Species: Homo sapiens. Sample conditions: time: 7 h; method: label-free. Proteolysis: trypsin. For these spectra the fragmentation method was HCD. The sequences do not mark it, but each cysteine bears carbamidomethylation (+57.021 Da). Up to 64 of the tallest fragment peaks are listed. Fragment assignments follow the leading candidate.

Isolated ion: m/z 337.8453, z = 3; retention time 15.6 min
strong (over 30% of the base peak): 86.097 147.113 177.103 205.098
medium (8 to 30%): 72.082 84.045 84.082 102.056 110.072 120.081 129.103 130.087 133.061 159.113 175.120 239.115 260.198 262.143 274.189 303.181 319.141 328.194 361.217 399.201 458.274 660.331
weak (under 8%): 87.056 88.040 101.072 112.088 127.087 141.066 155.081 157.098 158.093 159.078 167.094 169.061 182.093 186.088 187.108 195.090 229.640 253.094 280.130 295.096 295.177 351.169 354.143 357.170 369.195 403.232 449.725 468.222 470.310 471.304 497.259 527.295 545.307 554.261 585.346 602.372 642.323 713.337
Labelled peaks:
y1: 175.120
y2: 274.189
y3: 361.217
y4: 458.274
y4^2+: 229.640
y5: 545.307
y6: 660.331
y7^2+: 399.201
y8^2+: 449.725
b5: 554.261
y1-NH3: 158.093
y5-H2O: 527.295
y6-H2O: 642.323
int THD: 354.143
imm(V): 72.082
imm(L/I): 86.097
imm(D): 88.040
imm(H): 110.072
imm(R-NH3): 112.088
Candidates, best first:
  LTHDSPSVR (confidence 99%)
Mods: none; Share of listed intensity explained: 32%; Protein match: U1 small nuclear ribonucleoprotein C (SNRPC, P09234); Peptide ends: one end was not made by the enzyme